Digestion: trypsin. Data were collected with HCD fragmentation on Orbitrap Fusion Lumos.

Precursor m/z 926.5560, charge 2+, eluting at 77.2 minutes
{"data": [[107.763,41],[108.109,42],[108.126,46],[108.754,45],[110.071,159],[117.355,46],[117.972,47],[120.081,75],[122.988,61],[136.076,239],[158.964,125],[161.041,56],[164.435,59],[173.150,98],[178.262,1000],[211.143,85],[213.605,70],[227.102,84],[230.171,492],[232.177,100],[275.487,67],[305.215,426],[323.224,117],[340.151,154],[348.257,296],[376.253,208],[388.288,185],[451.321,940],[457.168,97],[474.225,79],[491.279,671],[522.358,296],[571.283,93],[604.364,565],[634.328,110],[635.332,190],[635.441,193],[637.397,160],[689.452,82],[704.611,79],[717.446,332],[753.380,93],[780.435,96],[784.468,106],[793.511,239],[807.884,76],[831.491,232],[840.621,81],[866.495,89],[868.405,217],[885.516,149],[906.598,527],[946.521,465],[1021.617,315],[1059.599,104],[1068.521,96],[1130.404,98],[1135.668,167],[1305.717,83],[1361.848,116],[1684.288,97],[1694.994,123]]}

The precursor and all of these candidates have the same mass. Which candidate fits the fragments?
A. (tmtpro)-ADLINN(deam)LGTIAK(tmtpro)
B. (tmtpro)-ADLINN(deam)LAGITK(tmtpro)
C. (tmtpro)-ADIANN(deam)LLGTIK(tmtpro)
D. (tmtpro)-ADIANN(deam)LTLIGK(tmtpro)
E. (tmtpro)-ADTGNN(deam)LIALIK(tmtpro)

A: (tmtpro)-ADLINN(deam)LGTIAK(tmtpro). Number of matched b and y ions: 15 for A, 13 for B, 5 for C, 5 for D and 4 for E.

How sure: firm
Ions assigned:
451.32	y1
522.36	y2
635.44	y3
793.51	y5
906.60	y6
1021.62	y7
1135.67	y8
1361.85	y10
376.25	b1
491.28	b2
604.36	b3
717.45	b4
831.49	b5
946.52	b6
1059.60	b7
348.26	a1
689.45	a4
305.22	whole tag